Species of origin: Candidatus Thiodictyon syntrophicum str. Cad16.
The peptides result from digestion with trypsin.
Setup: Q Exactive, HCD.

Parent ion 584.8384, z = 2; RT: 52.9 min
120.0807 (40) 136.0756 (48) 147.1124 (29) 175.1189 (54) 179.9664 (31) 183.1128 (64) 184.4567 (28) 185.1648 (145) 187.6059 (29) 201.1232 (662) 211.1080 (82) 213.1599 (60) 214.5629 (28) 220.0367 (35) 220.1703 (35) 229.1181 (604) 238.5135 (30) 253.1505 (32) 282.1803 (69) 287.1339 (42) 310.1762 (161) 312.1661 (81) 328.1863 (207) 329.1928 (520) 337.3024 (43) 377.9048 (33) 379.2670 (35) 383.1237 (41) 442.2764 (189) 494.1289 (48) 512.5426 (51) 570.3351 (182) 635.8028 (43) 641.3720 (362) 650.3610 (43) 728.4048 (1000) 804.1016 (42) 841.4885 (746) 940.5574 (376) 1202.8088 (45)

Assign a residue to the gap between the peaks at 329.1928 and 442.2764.
Between the peaks lies a gap of 113.0836, matching leucine or isoleucine (L/I), for which the residue mass is 113.0841.

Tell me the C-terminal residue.
Arginine, R.

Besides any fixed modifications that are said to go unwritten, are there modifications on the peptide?
The answer is no.

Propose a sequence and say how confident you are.
EVVLSAQLPGR
Probability: 99%
Close rivals: none

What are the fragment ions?
y1 175.1189
y3 329.1928
y4 442.2764
y5 570.3351
y6 641.3720
y7 728.4048
y8 841.4885
y9 940.5574
b2 229.1181
b3 328.1863
y3-NH3 312.1661
b2-H2O 211.1080
b3-H2O 310.1762
a2 201.1232
int VL-CO 185.1648
int VL 213.1599
int SAQ 287.1339

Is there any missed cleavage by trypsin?
Missed sites: 0.

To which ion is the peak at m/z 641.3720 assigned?
m/z 641.3720 corresponds to y6, i.e. the last 6 residues (AQLPGR), charge 1+.

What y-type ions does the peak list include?
y1, y3, y4, y5, y6, y7, y8 and y9.

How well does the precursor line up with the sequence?
The m/z should be 584.8379 in theory, so the error is +0.9 ppm.